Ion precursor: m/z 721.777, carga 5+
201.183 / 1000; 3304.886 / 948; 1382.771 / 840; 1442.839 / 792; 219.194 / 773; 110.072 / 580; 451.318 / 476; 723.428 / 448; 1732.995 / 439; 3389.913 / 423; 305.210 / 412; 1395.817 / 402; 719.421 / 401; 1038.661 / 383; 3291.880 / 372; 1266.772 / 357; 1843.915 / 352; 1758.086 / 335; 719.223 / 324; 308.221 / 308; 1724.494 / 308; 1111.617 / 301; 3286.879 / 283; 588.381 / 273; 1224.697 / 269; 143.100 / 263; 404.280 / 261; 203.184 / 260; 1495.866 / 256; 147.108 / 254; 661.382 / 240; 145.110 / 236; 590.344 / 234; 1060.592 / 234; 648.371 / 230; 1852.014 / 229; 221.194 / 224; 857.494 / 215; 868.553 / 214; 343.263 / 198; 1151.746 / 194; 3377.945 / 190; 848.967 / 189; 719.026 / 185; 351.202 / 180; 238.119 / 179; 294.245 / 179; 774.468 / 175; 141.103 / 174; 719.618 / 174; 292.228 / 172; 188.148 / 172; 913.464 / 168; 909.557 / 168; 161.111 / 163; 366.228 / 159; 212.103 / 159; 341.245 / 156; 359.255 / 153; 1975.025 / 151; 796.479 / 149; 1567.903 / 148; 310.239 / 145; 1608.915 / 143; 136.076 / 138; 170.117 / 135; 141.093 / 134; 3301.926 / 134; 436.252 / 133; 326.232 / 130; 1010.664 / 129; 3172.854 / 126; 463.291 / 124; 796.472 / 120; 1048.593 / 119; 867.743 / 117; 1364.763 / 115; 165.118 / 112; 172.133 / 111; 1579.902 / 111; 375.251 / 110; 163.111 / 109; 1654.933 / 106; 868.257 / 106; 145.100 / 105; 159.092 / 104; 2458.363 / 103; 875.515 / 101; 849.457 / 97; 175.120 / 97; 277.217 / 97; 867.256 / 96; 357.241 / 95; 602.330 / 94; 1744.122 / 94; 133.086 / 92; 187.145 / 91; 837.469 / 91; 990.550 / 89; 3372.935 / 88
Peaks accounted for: 110.072: immonium H; 305.210: cleaved tag; 404.280: b1+; 451.318: y1+; 588.381: y2+; 590.344: b3+; 648.371: y9++; 661.382: b4+; 774.468: b5+; 796.472: y4+; 857.494: b6-H2O+; 875.515: b6+; 909.557: y5+; 1060.592: b8+; 1111.617: y7+; 1224.697: y8+; 1364.763: y10-H2O+; 1382.771: y10+; 1495.866: y11+
Sequence: [+304.2054]-VADALTNAVAHVDDMPNALSALSDLHAHK[+304.2054]
Estimated probability: 0.90
Modified residues: an iTRAQ 8-plex tag on the N-terminus and an iTRAQ 8-plex tag on K29 | Intensity explained: 24% | Organism: Homo sapiens | Observed mass: 3603.849 Da

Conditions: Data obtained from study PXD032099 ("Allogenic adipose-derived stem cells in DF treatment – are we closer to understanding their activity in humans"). The sample originates from Homo sapiens. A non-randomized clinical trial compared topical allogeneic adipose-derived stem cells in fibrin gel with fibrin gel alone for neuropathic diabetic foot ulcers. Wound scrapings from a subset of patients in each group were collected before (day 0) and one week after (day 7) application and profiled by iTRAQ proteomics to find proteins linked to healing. Sample conditions: material: wound scraping; clinical group: neuropathic diabetic foot ulcer. Proteins were proteolysed with trypsin. Data acquired on Q Exactive. These are deconvoluted peaks, so an ion of higher charge, the precursor included, can appear at its 1+ m/z.